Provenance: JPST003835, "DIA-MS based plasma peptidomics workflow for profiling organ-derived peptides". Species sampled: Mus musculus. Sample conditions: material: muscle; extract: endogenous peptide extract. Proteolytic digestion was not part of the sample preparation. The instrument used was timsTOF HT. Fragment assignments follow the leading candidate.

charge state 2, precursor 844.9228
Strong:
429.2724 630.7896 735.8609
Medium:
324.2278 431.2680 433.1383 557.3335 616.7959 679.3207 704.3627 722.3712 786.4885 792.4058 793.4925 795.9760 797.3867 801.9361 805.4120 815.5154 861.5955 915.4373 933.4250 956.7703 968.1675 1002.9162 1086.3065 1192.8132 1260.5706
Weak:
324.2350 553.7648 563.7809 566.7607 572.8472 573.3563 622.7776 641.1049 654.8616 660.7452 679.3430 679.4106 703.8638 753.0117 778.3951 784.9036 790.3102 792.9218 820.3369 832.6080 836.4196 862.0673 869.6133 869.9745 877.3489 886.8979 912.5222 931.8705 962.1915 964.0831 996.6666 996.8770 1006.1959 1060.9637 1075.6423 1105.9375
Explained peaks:
630.79 → b10(2+)
735.86 → b12(2+)
429.27 → y4
792.41 → b13(2+)
679.32 → b11(2+)
324.23 → int. PLL
557.33 → y5
933.43 → b7
1260.57 → b10
433.14 → b3
820.34 → b6
566.76 → b9(2+)
836.42 → precursor-NH3(2+)
Proposed peptide: (+42.01)-M(+15.99)DQHLHIAQQPLLS
Estimated probability: 99%
Mods: acetylation on the N-terminus and oxidation on M1
Formula: C73H117N21O23S
Matched intensity: 41%
Backbone bonds with an ion: 8 of 13
Source protein: Protein-lysine methyltransferase METTL21C (Mettl21c, Q8BLU2)
Residues: 1-14